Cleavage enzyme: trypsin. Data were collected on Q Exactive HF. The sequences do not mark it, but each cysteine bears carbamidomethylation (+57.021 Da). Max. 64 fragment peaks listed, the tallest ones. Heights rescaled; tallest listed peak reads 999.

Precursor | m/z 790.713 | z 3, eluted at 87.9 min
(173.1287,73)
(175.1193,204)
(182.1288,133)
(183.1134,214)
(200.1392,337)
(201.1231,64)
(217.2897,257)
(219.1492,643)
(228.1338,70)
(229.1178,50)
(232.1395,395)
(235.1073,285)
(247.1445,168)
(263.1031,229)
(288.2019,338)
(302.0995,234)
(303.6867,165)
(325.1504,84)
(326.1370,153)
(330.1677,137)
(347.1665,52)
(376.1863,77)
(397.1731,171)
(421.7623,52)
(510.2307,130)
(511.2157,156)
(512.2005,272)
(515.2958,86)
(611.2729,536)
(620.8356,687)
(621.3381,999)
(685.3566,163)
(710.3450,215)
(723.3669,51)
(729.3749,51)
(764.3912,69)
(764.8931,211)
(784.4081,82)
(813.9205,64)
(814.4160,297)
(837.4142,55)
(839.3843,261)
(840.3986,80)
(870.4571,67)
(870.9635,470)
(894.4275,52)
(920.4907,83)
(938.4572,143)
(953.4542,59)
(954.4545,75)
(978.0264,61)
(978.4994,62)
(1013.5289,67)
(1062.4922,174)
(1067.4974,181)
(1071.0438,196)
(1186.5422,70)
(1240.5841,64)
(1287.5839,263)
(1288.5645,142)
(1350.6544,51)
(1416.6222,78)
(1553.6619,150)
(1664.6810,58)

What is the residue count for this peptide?
It has 20 residues.

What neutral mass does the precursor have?
The calculation (m/z − 1.00728) × 3 returns 2369.117 Da.

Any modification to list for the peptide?
The answer is no.

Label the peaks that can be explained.
175.1193,y1 +R
232.1395,y2 +G
347.1665,y3 +D
510.2307,y4 +Y
611.2729,y5 +T
710.3450,y6 +V
839.3843,y7 +E
938.4572,y8 +V
1067.4974,y9 +E
1287.5839,y11 +GY
1416.6222,y12 +E
1553.6619,y13 +H
1062.4922,y18^2
247.1445,b2 +FV
219.1492,a2
330.1677,SLE internal

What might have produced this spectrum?
FVSLELQHEGYEVEVTYDGR
Reliability: 0.99

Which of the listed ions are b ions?
b2.

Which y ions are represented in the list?
y1, y2, y3, y4, y5, y6, y7, y8, y9, y11, y12, y13 and y18.